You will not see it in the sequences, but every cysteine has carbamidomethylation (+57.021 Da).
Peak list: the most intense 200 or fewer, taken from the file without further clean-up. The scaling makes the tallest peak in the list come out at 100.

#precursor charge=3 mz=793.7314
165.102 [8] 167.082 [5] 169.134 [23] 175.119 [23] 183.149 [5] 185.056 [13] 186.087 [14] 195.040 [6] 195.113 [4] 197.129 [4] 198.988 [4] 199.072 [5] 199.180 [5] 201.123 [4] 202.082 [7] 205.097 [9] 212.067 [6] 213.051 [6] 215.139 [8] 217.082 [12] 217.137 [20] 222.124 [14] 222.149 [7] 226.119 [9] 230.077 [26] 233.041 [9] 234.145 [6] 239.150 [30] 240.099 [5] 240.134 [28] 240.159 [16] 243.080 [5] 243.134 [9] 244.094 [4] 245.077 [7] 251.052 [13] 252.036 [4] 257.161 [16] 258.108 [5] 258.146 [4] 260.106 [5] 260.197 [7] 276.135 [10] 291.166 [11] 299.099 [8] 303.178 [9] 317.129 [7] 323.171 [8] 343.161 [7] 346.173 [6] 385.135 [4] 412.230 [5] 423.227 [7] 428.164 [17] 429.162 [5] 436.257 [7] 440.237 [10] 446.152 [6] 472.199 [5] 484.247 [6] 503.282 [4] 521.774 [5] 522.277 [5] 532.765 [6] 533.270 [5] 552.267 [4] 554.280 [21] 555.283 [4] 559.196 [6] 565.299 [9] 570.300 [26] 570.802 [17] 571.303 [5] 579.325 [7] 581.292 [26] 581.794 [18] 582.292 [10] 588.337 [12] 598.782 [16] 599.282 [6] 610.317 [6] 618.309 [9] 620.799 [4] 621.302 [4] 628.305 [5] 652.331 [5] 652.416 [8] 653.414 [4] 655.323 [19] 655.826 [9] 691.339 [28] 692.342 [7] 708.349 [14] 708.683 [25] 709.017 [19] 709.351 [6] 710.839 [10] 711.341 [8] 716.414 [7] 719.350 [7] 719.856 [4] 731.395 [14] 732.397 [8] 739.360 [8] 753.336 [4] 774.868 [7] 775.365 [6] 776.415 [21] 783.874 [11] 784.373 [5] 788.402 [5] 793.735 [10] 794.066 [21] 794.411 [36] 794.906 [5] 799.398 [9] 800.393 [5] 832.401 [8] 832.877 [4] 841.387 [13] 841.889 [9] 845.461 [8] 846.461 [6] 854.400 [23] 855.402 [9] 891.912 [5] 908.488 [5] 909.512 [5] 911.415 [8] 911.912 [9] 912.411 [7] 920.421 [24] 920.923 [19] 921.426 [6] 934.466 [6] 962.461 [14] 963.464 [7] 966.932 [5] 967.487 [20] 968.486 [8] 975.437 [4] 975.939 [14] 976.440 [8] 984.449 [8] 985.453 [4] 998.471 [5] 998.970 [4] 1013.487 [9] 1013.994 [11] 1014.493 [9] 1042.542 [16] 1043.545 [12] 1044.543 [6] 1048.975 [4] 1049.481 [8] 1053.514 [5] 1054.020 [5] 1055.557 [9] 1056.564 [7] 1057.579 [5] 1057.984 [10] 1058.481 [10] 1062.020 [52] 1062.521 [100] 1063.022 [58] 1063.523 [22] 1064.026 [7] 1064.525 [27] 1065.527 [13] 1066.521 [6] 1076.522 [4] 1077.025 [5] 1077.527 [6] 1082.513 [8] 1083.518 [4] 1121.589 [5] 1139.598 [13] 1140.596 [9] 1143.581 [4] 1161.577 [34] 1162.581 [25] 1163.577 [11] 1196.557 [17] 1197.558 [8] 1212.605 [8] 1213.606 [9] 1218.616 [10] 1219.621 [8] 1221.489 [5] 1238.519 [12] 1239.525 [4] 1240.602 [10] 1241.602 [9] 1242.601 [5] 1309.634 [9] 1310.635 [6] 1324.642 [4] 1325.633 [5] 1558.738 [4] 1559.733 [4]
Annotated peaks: y2 +SK at 234.145; y3 +G at 291.166; y6 +PSI at 588.337; y7 +E(na) at 739.360; y10 +PLD at 1064.525; y10++ at 532.765; y11 +P at 1161.577; y11++ at 581.292; y12 +Y at 1324.642; y14 +SF at 1558.738; y18++ at 1013.487; y19++ +P at 1062.020; y19+++ at 708.349; b2 +KQ at 257.161; b5 +PPQ at 579.325; b8 +IES at 908.488; b9 +F at 1055.557; b10 +Y at 1218.616; y19-NH3++ at 1053.514; b2-H2O at 239.150; b2-NH3 at 240.134; precursor+++ at 793.735; internal SIG at 258.146; internal QPP at 323.171; internal PPLD at 423.227; internal PPQI at 436.257; internal PPQIE at 565.299; internal PPQIES at 652.331; y10++ isotope at 533.270; y11++ isotope at 581.794; y11++ 2nd isotope at 582.292; y19+++ isotope at 708.683; y19+++ 2nd isotope at 709.017; y19+++ 3rd isotope at 709.351; precursor+++ isotope at 794.066; y18++ isotope at 1013.994; y18++ 2nd isotope at 1014.493; y19-NH3++ isotope at 1054.020; b9 isotope at 1056.564; y19++ isotope at 1062.521; y19++ 2nd isotope at 1063.022; y19++ 3rd isotope at 1063.523; y10 isotope at 1065.527; y10 2nd isotope at 1066.521; y11 isotope at 1162.581; y11 2nd isotope at 1163.577; b10 isotope at 1219.621; y14 isotope at 1559.733
Candidates, best first:
1. KQPPQIESFYPPLDEPSIGSK plus a sodium ion in place of a proton (+21.982 Da), site not determined	90%
From protein: Nibrin (NBN, O60934)
Residues: 188-208
Species: Homo sapiens
Measured neutral mass: 2378.172 Da

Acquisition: Sample organism: Homo sapiens. Sample conditions: material: purified recombinant MRN complex with ATM and DNA; strain: Expi293F (expression host); treatment: BS3 crosslinking with 80 bp dsDNA, ATP and ATM; extract: in-gel trypsin digest. Proteins were subjected to digestion with trypsin. Instrument used: Orbitrap Exploris 480. Where isotope peaks gave a fragment's charge, it was converted to its singly charged m/z.